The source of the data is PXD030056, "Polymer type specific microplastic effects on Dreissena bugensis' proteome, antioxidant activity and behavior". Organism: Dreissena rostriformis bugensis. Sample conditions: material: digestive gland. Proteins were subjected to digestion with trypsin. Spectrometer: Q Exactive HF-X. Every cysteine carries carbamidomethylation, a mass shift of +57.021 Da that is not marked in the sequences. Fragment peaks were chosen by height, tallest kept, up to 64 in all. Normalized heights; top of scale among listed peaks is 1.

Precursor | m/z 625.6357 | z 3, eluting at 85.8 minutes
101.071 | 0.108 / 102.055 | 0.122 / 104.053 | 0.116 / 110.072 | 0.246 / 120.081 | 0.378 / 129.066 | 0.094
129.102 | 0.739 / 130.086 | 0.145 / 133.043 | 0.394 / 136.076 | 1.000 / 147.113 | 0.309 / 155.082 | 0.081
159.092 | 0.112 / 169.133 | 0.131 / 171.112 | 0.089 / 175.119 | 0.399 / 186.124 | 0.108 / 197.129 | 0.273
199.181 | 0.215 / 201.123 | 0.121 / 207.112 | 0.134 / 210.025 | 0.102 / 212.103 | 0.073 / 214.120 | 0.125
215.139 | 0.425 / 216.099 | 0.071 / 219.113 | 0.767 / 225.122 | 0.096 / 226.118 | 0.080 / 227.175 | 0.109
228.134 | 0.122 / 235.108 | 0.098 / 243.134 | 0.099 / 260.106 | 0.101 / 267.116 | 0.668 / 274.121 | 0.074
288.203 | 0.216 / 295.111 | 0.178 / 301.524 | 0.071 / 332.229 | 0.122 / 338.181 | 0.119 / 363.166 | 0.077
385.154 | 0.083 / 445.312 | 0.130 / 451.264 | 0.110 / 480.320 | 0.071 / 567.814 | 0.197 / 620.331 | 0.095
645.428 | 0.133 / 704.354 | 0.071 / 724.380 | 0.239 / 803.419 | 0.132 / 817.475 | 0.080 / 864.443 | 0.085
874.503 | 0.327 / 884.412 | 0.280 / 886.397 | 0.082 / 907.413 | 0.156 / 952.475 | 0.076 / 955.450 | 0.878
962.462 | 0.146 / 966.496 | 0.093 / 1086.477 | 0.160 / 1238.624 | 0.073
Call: EICSFGSGYGGN(+0.98)SILGKK [0.45]; alternatively EICSFGSGYGGN(+0.98)SLLGKK [0.45]
The sequence fits with Ile and with Leu.
Labelled peaks, taking the likeliest candidate:
101.071 | 0.108 [?] / 102.055 | 0.122 [a1] / 104.053 | 0.116 [?] / 110.072 | 0.246 [?] / 120.081 | 0.378 [imm. F] / 129.066 | 0.094 [?]
129.102 | 0.739 [y1-H2O] / 130.086 | 0.145 [y1-NH3] / 133.043 | 0.394 [imm. C(cam)] / 136.076 | 1.000 [imm. Y] / 147.113 | 0.309 [y1] / 155.082 | 0.081 [?]
159.092 | 0.112 [?] / 169.133 | 0.131 [?] / 171.112 | 0.089 [?] / 175.119 | 0.399 [?] / 186.124 | 0.108 [?] / 197.129 | 0.273 [?]
199.181 | 0.215 [?] / 201.123 | 0.121 [?] / 207.112 | 0.134 [?] / 210.025 | 0.102 [?] / 212.103 | 0.073 [?] / 214.120 | 0.125 [?]
215.139 | 0.425 [a2] / 216.099 | 0.071 [?] / 219.113 | 0.767 [?] / 225.122 | 0.096 [b2-H2O] / 226.118 | 0.080 [?] / 227.175 | 0.109 [?]
228.134 | 0.122 [?] / 235.108 | 0.098 [?] / 243.134 | 0.099 [b2] / 260.106 | 0.101 [?] / 267.116 | 0.668 [?] / 274.121 | 0.074 [?]
288.203 | 0.216 [?] / 295.111 | 0.178 [?] / 301.524 | 0.071 [?] / 332.229 | 0.122 [y3] / 338.181 | 0.119 [?] / 363.166 | 0.077 [?]
385.154 | 0.083 [b3-H2O] / 445.312 | 0.130 [y4] / 451.264 | 0.110 [?] / 480.320 | 0.071 [?] / 567.814 | 0.197 [?] / 620.331 | 0.095 [?]
645.428 | 0.133 [y6] / 704.354 | 0.071 [?] / 724.380 | 0.239 [?] / 803.419 | 0.132 [?] / 817.475 | 0.080 [y8] / 864.443 | 0.085 [?]
874.503 | 0.327 [y9] / 884.412 | 0.280 [?] / 886.397 | 0.082 [?] / 907.413 | 0.156 [?] / 952.475 | 0.076 [?] / 955.450 | 0.878 [?]
962.462 | 0.146 [?] / 966.496 | 0.093 [?] / 1086.477 | 0.160 [?] / 1238.624 | 0.073 [y13]